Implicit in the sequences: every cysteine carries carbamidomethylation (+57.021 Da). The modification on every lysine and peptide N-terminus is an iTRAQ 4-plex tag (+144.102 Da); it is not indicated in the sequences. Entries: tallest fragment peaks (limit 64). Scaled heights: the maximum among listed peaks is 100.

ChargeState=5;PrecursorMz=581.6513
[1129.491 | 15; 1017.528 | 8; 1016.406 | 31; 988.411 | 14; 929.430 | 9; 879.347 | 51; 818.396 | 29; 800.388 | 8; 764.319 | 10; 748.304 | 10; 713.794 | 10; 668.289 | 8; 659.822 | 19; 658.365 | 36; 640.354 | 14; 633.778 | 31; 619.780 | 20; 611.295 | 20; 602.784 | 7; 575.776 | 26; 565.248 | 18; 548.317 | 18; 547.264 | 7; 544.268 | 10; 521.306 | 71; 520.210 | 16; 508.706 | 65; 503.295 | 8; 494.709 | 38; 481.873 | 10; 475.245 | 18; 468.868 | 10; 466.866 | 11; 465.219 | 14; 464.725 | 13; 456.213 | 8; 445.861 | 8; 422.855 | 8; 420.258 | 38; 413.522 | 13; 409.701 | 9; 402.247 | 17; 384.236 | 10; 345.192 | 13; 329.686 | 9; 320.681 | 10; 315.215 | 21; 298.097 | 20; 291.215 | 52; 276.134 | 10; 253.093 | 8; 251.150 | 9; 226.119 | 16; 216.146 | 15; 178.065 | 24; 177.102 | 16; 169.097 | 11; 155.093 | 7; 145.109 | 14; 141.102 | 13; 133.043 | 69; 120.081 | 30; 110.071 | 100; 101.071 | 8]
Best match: AVCCEDHIHCCPAGFQCHTEK, probability 0.99
Mods: only the fixed ones
Calculated monoisotopic mass: 2903.2274 Da
Matched intensity: 80%
Bonds covered: 18 of 20
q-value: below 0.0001
Protein match: Progranulin (Grn, P28798)
Protein's organism: Mus musculus
Observed mass: 2903.220 Da
Ion assignments: y1 at 291.22; y2 at 420.26; y3 at 521.31; y4 at 658.37; y4++ at 329.69; y5 at 818.40; y5++ at 409.70; y7++ at 547.26; y8++ at 575.78; y9++ at 611.30; y10++ at 659.82; b1 at 216.15; b2 at 315.22; b3 at 475.25; b5 at 764.32; b6 at 879.35; b7 at 1016.41; b7++ at 508.71; b8 at 1129.49; b8++ at 565.25; b9++ at 633.78; b9+++ at 422.86; b10++ at 713.79; y2-H2O at 402.25; y3-H2O at 503.30; y4-H2O at 640.35; y4-H2O++ at 320.68; y5-H2O at 800.39; y6-NH3 at 929.43; y6-H2O++ at 464.73; y6-NH3++ at 465.22; y9-NH3++ at 602.78; a7 at 988.41; internal-PA-CO at 141.10; internal-PA at 169.10; internal-PAG at 226.12; internal-HI at 251.15; internal-DH at 253.09; internal-FQ at 276.13; internal-HC at 298.10; Q immonium at 101.07; H immonium at 110.07; F immonium at 120.08; C(cam) immonium at 133.04; whole tag at 145.11

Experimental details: Material from Mus musculus was analysed. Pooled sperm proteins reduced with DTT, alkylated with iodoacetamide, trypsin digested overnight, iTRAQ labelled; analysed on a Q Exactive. Recorded for this sample: material: sperm; itraq mix: Cmtm4 knockout and wild type. Protein digestion was performed with trypsin. The data come from Q Exactive.